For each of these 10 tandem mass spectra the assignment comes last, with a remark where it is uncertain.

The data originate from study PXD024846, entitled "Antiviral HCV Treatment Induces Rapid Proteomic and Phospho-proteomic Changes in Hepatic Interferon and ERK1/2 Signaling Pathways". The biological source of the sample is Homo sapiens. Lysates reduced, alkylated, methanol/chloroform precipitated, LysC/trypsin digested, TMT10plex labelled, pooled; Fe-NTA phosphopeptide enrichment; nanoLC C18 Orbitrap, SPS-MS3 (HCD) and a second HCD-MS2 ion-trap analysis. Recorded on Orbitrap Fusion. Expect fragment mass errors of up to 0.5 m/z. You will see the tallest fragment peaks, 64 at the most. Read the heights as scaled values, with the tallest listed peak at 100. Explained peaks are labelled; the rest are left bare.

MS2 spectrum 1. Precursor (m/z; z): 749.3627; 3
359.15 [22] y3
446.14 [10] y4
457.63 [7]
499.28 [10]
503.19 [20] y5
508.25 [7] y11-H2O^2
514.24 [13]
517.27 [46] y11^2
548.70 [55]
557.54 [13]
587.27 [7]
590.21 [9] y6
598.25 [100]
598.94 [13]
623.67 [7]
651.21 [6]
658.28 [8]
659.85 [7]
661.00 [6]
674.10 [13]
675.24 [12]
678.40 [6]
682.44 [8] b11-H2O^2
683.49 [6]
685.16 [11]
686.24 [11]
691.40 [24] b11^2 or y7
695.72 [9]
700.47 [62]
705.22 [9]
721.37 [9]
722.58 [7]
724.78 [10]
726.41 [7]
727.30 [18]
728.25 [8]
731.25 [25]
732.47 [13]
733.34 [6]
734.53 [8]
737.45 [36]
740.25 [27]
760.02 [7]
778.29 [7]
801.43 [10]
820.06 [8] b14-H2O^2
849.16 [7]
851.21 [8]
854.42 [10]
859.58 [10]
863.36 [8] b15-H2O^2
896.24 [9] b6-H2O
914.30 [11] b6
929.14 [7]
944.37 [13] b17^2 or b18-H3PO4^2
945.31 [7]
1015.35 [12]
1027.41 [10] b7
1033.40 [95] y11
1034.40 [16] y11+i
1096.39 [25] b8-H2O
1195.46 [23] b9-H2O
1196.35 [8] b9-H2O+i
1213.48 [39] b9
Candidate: [TMT6plex]-TSS[Phospho]ESIISVPASSTSGSPSR
Confidence in the match: tentative, 40%
Other possibilities: [TMT6plex]-TS[Phospho]SESIISVPASSTSGSPSR - speculative, 35%; [TMT6plex]-TSSES[Phospho]IISVPASSTSGSPSR - speculative, 15%

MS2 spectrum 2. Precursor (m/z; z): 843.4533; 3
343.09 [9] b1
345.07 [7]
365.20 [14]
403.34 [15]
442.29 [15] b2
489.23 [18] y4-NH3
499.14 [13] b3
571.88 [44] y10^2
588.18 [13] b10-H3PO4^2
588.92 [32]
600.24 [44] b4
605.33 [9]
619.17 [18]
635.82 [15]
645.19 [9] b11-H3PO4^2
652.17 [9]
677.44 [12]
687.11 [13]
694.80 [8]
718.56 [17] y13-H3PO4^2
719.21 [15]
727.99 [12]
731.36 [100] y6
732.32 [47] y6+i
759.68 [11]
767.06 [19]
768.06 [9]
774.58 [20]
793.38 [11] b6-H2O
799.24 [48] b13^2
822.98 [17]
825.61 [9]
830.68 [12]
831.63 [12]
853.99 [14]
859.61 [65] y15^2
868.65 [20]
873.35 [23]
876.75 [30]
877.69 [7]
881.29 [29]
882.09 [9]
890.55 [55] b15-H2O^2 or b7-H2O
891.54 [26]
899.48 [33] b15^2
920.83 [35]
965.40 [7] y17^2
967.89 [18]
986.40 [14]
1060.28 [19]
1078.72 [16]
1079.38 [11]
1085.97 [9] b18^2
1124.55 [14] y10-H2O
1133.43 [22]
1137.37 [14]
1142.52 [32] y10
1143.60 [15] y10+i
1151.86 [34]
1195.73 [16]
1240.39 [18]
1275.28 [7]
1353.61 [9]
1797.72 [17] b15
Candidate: [TMT6plex]-LVGTPNPST[Phospho]PLPNTVPQFIAR
Confidence in the match: fair, 65%
Other possibilities: [TMT6plex]-LVGTPNPS[Phospho]TPLPNTVPQFIAR - speculative, 20%; [TMT6plex]-LVGT[Phospho]PNPSTPLPNTVPQFIAR - speculative, 10%

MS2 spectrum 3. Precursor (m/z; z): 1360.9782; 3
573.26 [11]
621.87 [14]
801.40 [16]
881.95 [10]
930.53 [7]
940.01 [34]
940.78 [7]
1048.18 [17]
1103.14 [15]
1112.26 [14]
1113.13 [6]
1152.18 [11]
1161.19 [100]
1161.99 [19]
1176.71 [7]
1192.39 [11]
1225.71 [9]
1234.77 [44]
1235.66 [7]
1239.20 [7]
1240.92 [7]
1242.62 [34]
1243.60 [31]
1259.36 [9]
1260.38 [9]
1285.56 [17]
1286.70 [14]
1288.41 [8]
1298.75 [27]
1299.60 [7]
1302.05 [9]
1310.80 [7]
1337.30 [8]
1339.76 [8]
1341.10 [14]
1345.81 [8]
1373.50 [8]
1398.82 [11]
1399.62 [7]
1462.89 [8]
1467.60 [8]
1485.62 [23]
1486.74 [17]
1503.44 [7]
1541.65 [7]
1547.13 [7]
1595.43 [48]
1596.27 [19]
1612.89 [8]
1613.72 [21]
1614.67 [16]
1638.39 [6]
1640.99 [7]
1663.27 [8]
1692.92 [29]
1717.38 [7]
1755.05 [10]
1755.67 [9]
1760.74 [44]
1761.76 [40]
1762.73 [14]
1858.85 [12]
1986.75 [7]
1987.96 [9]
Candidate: no peptide assigned

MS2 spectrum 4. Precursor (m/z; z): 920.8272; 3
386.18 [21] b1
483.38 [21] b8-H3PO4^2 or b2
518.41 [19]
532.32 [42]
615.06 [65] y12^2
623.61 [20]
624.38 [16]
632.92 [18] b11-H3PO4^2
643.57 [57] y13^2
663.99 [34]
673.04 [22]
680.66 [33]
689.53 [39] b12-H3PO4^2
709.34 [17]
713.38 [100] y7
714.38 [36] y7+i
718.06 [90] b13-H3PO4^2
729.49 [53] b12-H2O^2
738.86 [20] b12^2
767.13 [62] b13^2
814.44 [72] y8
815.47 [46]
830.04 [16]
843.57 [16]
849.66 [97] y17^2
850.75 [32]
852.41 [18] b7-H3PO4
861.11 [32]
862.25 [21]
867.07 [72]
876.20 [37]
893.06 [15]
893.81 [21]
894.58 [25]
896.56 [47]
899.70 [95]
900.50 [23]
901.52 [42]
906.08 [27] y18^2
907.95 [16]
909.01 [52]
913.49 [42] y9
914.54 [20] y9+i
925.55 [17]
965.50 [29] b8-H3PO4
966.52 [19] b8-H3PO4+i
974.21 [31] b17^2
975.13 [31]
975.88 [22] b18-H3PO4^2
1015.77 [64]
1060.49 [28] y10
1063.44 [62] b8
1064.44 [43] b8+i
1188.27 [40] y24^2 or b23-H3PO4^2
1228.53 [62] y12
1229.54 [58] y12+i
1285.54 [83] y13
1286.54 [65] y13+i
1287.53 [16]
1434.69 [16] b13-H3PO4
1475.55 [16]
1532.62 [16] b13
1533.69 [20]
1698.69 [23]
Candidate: [TMT6plex]-RPAST[Phospho]AGLPTTLGPAM[Oxidation]VTPGVATIR
Confidence in the match: tentative, 55%
Other possibilities: [TMT6plex]-RPAS[Phospho]TAGLPTTLGPAM[Oxidation]VTPGVATIR - tentative, 40%

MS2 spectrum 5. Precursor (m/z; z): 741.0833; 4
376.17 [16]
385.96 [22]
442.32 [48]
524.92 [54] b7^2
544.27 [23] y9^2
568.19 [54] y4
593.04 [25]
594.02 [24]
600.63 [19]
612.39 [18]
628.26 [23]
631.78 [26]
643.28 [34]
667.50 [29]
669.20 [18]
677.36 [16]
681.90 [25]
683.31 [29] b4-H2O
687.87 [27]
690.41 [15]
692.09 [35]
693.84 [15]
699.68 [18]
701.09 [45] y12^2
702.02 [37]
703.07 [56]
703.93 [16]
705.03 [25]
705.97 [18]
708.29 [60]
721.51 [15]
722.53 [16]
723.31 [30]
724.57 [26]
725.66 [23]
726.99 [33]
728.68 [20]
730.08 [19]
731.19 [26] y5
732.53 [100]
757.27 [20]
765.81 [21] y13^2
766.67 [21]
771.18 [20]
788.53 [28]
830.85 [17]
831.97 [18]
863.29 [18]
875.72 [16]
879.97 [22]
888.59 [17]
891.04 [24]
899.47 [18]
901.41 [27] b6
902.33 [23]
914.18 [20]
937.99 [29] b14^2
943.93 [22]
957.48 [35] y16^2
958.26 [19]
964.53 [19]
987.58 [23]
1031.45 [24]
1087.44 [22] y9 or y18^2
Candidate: [TMT6plex]-ATWLSLFS[Phospho]SEESNLGANNYDDYR
Confidence in the match: speculative, 35%
Other possibilities: [TMT6plex]-ATWLSLFSS[Phospho]EESNLGANNYDDYR - speculative, 35%; [TMT6plex]-ATWLSLFSSEES[Phospho]NLGANNYDDYR - speculative, 15%

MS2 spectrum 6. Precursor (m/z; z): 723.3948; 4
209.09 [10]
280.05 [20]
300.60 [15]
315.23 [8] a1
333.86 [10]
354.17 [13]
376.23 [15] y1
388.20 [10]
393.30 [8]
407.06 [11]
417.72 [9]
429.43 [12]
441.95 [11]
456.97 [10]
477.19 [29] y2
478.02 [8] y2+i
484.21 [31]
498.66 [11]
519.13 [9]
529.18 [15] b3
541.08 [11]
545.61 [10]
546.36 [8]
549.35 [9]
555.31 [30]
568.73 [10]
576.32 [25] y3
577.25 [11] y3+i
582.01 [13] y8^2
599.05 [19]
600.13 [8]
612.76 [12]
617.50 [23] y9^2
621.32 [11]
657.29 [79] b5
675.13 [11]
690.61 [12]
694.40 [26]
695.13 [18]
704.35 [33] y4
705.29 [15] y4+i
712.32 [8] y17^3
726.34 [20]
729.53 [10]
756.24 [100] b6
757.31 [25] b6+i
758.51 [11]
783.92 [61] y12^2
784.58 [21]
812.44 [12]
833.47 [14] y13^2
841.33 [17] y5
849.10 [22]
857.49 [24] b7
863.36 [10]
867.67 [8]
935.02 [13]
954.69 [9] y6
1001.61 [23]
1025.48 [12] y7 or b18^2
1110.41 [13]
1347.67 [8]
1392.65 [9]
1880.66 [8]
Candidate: [TMT6plex]-ISVAGVTSS[Phospho]NVGYLAHAIHQVTK[TMT6plex]
Confidence in the match: tentative, 50%
Other possibilities: [TMT6plex]-ISVAGVTS[Phospho]SNVGYLAHAIHQVTK[TMT6plex] - tentative, 50%

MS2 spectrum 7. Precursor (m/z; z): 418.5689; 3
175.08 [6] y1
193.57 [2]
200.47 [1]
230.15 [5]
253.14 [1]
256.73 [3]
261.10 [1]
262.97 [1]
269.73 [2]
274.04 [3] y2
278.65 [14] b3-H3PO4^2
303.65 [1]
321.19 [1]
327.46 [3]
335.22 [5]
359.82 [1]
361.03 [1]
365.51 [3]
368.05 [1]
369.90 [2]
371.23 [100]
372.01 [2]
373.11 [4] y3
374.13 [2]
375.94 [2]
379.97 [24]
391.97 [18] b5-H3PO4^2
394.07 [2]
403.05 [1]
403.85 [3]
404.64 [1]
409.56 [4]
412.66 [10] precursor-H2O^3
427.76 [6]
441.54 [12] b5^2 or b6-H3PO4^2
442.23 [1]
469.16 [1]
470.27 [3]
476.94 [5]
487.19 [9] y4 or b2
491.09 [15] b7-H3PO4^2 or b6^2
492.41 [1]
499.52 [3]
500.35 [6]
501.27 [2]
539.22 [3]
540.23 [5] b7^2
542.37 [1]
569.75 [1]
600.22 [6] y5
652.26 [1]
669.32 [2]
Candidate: [TMT6plex]-RTS[Phospho]INVVR
Confidence in the match: tentative, 55%
Other possibilities: [TMT6plex]-RT[Phospho]SINVVR - tentative, 45%

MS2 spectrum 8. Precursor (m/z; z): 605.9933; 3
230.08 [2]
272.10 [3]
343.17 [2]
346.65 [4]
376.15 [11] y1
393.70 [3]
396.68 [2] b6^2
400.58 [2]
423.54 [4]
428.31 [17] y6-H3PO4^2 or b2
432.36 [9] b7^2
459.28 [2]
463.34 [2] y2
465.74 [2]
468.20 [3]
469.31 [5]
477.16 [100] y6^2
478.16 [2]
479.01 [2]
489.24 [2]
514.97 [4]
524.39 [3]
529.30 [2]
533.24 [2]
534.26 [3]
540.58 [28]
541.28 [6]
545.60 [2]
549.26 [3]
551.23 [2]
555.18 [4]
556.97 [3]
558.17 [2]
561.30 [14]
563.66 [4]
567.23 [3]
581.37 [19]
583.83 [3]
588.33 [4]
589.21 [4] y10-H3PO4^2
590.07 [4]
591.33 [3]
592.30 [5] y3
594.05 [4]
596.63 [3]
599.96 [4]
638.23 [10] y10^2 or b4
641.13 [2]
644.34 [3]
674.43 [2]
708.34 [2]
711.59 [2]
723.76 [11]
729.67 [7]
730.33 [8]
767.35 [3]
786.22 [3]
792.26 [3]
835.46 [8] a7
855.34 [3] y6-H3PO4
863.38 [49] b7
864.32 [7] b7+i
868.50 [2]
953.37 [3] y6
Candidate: [TMT6plex]-TPLPPGAPS[Phospho]PESK[TMT6plex]
Confidence in the match: good, 95%

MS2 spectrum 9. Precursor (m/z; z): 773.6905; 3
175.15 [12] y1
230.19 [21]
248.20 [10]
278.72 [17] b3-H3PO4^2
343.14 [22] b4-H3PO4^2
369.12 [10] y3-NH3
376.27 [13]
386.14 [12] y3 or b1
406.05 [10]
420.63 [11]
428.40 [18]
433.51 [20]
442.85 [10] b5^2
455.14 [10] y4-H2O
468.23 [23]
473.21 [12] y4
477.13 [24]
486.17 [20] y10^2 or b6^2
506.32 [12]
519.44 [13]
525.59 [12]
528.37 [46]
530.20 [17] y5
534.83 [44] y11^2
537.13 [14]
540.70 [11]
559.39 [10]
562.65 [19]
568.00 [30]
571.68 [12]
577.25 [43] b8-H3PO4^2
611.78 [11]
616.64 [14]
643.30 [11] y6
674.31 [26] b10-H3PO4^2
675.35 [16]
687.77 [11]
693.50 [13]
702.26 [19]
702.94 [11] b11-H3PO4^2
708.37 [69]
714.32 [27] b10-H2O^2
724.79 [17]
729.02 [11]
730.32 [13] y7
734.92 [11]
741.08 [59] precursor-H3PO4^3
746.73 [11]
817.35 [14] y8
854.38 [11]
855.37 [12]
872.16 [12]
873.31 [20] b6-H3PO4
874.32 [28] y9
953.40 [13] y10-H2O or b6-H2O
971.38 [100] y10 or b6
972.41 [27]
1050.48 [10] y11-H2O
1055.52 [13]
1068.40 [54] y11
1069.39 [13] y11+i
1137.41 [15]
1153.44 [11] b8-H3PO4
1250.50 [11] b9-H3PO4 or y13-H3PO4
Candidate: [TMT6plex]-RTS[Phospho]ETSIS[Phospho]PPGSSIGSPNR
Confidence in the match: tentative, 60%
Other possibilities: [TMT6plex]-RT[Phospho]SETSIS[Phospho]PPGSSIGSPNR - speculative, 15%; [TMT6plex]-RTS[Phospho]ETS[Phospho]ISPPGSSIGSPNR - speculative, 15%; [TMT6plex]-RTS[Phospho]ET[Phospho]SISPPGSSIGSPNR - speculative, 5%

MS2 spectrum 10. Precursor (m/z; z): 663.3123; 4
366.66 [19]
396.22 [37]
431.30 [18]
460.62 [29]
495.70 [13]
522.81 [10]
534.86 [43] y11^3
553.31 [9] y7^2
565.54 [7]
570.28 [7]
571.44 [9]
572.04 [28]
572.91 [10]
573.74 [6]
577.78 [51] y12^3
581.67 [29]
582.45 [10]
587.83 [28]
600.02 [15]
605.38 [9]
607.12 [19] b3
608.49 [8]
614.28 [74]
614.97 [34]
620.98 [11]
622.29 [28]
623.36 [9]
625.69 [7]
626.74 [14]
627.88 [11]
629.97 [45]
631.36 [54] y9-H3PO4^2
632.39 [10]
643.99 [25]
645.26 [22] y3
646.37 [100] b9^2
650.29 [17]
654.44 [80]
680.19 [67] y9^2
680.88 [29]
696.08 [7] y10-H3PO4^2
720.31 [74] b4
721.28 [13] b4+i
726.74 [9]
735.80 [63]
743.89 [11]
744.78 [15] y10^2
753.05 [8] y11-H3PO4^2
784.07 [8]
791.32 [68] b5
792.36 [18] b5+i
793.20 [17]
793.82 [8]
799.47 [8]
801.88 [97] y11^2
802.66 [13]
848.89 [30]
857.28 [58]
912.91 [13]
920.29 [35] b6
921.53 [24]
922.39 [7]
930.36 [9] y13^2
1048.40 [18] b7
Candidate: [TMT6plex]-DFDIAEQNESS[Phospho]DEESLRK[TMT6plex]
Confidence in the match: fair, 80%
Other possibilities: [TMT6plex]-DFDIAEQNES[Phospho]SDEESLRK[TMT6plex] - speculative, 15%